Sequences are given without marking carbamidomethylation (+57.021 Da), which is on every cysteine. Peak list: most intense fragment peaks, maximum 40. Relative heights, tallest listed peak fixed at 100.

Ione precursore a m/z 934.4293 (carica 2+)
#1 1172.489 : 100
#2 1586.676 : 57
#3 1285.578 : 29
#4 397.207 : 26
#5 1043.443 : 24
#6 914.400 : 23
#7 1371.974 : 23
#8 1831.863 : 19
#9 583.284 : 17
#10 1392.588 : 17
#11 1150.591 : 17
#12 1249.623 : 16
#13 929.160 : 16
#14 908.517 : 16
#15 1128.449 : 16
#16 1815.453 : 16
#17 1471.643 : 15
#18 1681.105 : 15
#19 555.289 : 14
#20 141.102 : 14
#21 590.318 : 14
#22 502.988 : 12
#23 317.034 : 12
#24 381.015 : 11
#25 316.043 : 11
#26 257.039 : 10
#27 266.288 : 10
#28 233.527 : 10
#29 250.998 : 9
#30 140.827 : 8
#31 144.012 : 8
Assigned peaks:
| m/z | ion |
|---|---|
| 141.102 | a2 |
| 397.207 | b4 |
| 555.289 | a5 |
| 583.284 | b5 |
| 914.400 | y8 |
| 1043.443 | y9 |
| 1172.489 | y10 |
| 1285.578 | y11 |
| 1471.643 | y12 |
| 1586.676 | y13 |
Peptide call: APIDWIEEYTTGMADR
ID confidence: probable, 90%
Formula: C82H122N20O28S
Calculated mass: 1866.8458 Da
Explained intensity: 53%
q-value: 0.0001
Measured neutral mass: 1866.844 Da
Residues the ladder does not order: A1-I3, Y9-R16

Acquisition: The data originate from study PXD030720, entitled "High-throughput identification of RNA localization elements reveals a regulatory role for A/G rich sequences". The analysed material came from Mus musculus. The sample: material: RNA pull-down eluate from differentiated neuronal cell lysate; extract: desthiobiotinylated RNA affinity purification. Proteolysis: trypsin. The peptides were measured on Q Exactive HF. Charge deconvolution was applied to those fragments whose charge was readable.